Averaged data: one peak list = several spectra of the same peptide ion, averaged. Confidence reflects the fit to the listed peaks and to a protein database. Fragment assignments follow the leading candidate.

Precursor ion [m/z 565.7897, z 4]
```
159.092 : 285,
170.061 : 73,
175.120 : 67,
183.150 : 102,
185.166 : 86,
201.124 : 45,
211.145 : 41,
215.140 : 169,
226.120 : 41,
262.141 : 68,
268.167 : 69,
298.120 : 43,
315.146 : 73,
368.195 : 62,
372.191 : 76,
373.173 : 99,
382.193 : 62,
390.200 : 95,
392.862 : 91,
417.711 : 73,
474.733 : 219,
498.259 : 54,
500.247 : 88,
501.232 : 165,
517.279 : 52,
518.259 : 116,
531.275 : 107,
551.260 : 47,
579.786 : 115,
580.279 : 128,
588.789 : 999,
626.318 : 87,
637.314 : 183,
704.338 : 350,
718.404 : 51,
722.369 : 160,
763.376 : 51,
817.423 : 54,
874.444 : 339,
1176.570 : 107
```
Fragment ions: imm. W (159.092) | internal-PL-CO (183.150) | internal-PL (211.145) | y2 (262.141) | internal-PLG (268.167) | internal-WQ (315.146) | y3-H2O (372.191) | y3-NH3 (373.173) | b6++ (382.193) | y3 (390.200) | b10+++ (392.862) | b7++ (417.711) | b8++ (474.733) | b4 (498.259) | y4-H2O (500.247) | y4-NH3 (501.232) | y4 (518.259) | b9++ (531.275) | b10-H2O++ (579.786) | b10-NH3++ (580.279) | b10++ (588.789) | b5 (626.318) | b11++ (637.314) | y5 (704.338) | b13++ (722.369) | b6 (763.376) | y6 (817.423) | y7 (874.444) | b10 (1176.570)
Putative peptide: FRGHQHANLDPLGLWQQDK (0.99)
Modifications: none
Molecular formula: C101H150N32O28
Calculated monoisotopic mass: 2259.1297 Da
From protein: 2-oxoglutarate dehydrogenase E1 component (sucA, P0AFG3)
Protein positions: 101-119
Order not shown by the fragments: F1-H4, D18-K19

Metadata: Sample from Escherichia coli. Acquired with HCD fragmentation.